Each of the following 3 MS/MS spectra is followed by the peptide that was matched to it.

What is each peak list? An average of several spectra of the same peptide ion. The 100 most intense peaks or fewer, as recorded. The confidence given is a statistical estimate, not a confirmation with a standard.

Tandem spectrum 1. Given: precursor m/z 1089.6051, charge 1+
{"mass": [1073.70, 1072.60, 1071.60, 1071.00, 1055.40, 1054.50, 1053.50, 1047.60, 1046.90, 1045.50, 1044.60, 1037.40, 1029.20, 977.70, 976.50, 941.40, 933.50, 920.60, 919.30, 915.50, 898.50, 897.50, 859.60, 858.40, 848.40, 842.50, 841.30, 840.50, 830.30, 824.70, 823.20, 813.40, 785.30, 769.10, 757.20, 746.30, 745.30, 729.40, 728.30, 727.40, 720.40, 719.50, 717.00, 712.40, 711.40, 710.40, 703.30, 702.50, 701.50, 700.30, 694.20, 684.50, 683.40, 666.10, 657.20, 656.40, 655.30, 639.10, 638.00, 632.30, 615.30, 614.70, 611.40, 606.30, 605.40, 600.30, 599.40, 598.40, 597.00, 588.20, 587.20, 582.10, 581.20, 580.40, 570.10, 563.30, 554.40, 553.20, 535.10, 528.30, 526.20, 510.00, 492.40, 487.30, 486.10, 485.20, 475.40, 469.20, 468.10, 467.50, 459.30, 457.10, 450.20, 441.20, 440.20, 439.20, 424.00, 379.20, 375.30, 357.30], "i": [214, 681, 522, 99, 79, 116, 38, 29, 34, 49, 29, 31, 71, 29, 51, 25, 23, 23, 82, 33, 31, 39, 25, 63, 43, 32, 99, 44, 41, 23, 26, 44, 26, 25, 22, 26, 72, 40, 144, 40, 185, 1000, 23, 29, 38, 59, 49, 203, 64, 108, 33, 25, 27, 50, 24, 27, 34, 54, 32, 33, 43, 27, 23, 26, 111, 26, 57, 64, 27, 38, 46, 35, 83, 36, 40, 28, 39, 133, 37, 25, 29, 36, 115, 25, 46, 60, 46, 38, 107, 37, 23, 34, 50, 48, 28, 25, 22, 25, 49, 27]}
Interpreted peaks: 492.40 (y(4)); 605.40 (y(5)); 719.50 (y(6)); 919.30 (y(8)); 1071.60 (precursor-H2O); 1072.60 (precursor-NH3); 606.30 (y(5) iso1); 720.40 (y(6) iso1)
ID: LGAENIFLGR
Estimated probability: 0.99
Also possible: none close
Order taken from the database: L1-G2, A3-E4, F7-R10

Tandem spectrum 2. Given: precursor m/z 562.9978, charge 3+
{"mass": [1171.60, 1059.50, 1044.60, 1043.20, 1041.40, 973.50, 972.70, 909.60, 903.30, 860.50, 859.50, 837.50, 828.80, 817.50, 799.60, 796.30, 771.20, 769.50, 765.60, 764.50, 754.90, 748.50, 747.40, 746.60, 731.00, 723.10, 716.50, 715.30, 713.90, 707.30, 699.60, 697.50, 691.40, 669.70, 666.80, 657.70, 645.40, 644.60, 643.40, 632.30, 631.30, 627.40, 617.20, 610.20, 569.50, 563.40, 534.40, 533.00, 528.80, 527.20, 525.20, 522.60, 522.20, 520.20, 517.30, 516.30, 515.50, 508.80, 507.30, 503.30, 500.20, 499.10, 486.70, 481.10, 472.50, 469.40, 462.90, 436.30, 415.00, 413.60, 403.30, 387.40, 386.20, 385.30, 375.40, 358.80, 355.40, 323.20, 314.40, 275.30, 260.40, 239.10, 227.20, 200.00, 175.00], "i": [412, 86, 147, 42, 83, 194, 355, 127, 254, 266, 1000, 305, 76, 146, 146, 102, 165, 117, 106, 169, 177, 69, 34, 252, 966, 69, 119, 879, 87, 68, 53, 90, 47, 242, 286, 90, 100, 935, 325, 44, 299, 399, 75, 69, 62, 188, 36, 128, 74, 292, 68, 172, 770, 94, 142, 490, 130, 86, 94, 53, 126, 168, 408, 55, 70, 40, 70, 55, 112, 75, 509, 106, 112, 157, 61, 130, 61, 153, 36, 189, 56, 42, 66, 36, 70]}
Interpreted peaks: 275.30 (y(2)); 403.30 (y(3)); 516.30 (y(4)); 644.60 (y(5)); 715.30 (y(6)); 415.00 (y(7)^2); 528.80 (y(9)^2); 666.80 (y(11)^2); 731.00 (y(12)^2); 227.20 (b(2)); 355.40 (b(3)); 631.30 (b(5)); 746.60 (b(6)); 859.50 (b(7)); 972.70 (b(8)); 486.70 (b(8)^2); 522.20 (b(9)^2); 1171.60 (b(10)); 771.20 (b(13)^2); 385.30 (y(3)-H2O); 627.40 (y(5)-NH3); 697.50 (y(6)-H2O); 517.30 (y(4) iso1); 632.30 (b(5) iso1); 645.40 (y(5) iso1); 747.40 (b(6) iso1); 860.50 (b(7) iso1)
ID: LIQLYDLLAQIQQK
Estimated probability: 0.99
Also possible: none close
Order taken from the database: L4-Y5

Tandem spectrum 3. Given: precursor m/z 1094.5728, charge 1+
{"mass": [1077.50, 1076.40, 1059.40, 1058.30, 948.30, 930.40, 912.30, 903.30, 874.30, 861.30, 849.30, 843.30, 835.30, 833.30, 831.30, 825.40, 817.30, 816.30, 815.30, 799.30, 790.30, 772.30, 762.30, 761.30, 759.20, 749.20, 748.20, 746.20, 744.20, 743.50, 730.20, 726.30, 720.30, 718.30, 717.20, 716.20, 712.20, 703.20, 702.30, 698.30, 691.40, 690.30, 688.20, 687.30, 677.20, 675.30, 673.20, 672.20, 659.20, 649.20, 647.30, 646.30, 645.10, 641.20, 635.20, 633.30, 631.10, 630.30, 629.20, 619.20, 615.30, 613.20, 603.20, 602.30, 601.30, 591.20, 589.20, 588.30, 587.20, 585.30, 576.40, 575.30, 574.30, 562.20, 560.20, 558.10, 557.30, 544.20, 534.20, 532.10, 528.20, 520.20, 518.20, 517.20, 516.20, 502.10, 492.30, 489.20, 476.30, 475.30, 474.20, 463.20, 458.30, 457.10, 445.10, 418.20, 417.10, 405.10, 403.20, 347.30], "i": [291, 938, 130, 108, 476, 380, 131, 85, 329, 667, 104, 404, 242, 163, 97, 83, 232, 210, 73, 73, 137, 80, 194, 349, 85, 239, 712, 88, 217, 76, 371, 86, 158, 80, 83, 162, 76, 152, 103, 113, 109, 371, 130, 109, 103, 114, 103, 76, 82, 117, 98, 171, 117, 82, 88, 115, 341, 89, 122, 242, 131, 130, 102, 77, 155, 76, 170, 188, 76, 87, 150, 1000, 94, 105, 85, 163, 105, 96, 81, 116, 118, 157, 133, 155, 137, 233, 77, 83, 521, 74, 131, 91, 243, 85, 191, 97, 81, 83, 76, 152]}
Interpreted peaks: 476.30 (y(4)); 575.30 (y(5)); 690.30 (y(6)); 761.30 (y(7)); 874.30 (y(8)); 405.10 (b(4)); 520.20 (b(5)); 619.20 (b(6)); 748.20 (b(7)); 861.30 (b(8)); 948.30 (b(9)); 502.10 (b(5)-H2O); 601.30 (b(6)-H2O); 730.20 (b(7)-H2O); 843.30 (b(8)-H2O); 930.40 (b(9)-H2O); 720.30 (a(7)); 833.30 (a(8)); 1076.40 (precursor-H2O); 576.40 (y(5) iso1); 602.30 (b(6)-H2O iso1); 691.40 (y(6) iso1); 749.20 (b(7) iso1); 762.30 (y(7) iso1)
ID: GYLADVELSK
Estimated probability: 0.99
Also possible: none close
Order taken from the database: G1-Y2

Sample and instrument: The material is from Escherichia coli. Note that fragmentation was by CID. Expect fragment mass errors of up to 0.5 m/z.